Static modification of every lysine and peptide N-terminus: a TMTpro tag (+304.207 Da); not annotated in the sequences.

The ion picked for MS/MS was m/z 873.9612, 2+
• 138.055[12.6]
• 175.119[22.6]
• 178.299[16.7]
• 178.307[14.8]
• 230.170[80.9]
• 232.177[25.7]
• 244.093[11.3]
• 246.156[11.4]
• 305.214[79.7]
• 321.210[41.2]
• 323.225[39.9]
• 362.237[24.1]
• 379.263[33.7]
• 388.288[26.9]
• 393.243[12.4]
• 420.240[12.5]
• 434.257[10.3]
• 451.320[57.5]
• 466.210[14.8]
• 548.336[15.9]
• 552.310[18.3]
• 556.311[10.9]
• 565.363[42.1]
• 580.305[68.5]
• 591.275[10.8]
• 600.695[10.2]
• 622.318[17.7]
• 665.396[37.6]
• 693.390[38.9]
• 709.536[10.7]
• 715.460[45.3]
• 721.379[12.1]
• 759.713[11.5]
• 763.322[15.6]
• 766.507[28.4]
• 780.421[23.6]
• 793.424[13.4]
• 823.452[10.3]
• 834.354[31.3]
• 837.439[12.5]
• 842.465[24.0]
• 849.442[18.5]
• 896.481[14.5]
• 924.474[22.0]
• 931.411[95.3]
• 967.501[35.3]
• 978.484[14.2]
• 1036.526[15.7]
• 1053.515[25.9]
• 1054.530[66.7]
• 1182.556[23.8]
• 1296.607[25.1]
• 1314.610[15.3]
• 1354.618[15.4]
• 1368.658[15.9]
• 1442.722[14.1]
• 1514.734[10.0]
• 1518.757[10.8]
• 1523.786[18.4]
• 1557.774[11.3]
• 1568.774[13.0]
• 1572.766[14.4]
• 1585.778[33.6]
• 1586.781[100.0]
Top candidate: GW[Dioxidation]ISGSEENK (very likely, 90%)
Calculated mass: 1745.9081 Da | Mass error: -0.2 ppm | Protein's organism: Mus musculus | Measured neutral mass: 1745.908 Da
Fragment annotation: 305.214 is cleaved tag, 362.237 is b(1), 451.320 is y(1), 548.336 is y(2)-17, 552.310 is a(2), 565.363 is y(2), 580.305 is b(2), 665.396 is a(3), 693.390 is b(3), 780.421 is b(4), 823.452 is y(4), 837.439 is b(5), 896.481 is a(6), 924.474 is b(6), 967.501 is y(6), 1036.526 is y(7)-18, 1053.515 is b(7), 1054.530 is y(7), 1182.556 is b(8), 1296.607 is b(9), 1368.658 is y(9)-17

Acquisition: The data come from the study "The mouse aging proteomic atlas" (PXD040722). Source species: Mus musculus. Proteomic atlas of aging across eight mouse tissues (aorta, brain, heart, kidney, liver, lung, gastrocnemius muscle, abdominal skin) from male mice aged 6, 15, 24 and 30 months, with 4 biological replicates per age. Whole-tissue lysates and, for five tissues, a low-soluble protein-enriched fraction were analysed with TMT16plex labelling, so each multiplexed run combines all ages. The sample: strain: C57BL/6J; genotype: wild type; mixed in run: ages 6, 15, 24 and 30 months. Protease for the digest: trypsin. The instrument used was Orbitrap Fusion Lumos.